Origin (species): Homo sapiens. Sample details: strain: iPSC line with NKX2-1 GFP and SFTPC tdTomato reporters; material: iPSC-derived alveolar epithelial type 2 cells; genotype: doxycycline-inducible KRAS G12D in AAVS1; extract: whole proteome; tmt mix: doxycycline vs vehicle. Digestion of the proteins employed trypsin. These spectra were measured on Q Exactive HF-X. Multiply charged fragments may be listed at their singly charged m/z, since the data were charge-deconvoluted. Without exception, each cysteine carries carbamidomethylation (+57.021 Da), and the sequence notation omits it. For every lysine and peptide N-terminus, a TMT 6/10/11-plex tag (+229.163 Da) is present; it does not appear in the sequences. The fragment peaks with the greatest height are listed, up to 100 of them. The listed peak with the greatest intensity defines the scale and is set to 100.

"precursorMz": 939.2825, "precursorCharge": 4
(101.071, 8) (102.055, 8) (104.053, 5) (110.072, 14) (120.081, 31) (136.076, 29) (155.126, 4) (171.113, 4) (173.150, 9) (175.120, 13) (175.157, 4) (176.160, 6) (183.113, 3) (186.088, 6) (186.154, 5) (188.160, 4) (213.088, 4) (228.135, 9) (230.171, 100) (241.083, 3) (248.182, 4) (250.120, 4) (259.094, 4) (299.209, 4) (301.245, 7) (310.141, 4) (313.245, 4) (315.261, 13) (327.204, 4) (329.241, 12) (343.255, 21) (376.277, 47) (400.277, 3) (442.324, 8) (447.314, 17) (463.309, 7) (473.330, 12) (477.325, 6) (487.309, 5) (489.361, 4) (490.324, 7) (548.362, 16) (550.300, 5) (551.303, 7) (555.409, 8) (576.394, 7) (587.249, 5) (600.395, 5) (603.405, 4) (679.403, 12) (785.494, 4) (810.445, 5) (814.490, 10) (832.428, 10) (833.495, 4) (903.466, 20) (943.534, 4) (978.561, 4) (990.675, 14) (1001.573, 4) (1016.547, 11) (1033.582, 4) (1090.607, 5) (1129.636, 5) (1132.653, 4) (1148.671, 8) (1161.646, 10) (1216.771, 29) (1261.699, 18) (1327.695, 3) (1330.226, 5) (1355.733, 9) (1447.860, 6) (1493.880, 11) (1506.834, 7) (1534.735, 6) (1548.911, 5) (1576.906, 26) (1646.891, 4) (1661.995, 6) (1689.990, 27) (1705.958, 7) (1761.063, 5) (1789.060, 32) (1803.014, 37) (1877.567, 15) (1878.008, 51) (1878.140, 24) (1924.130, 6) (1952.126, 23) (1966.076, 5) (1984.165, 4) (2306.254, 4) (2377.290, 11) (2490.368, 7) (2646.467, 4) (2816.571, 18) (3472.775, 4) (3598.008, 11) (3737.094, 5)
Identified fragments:
y1 +K	376.277
y2 +T	477.325
y3 +V	576.394
y5 +GK	990.675
y7 +PE	1216.771
y9 +YN	1493.880
y11 +PD	1705.958
y12 +P	1803.014
y13 +Y	1966.076
b1 +L	343.255
b2 +G	400.277
b3 +S	487.309
b4 +L	600.395
b6 +VD	814.490
b7 +E	943.534
b8 +F	1090.607
b9 +K	1447.860
b10 +E	1576.906
b11 +L	1689.990
b12 +V	1789.060
b13 +Y	1952.126
a1	315.261
a10	1548.911
a11	1661.995
a12	1761.063
a13	1924.130
parent^2+	1877.567
internal-PPD	310.141
internal-PPDYN	587.249
imm E	102.055
imm F	120.081
imm Y	136.076
cleaved tag	230.171
Proposed peptide: LGSLVDEFKELVYPPDYNPEGKVTK [almost certain]
Modified residues: only the fixed ones
Calculated monoisotopic mass: 3753.1052 Da
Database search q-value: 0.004
Protein's organism: Homo sapiens
Neutral mass: 3753.101 Da
Residues the ladder does not order: V5-D6, P15-D16, Y17-N18, P19-E20, G21-K22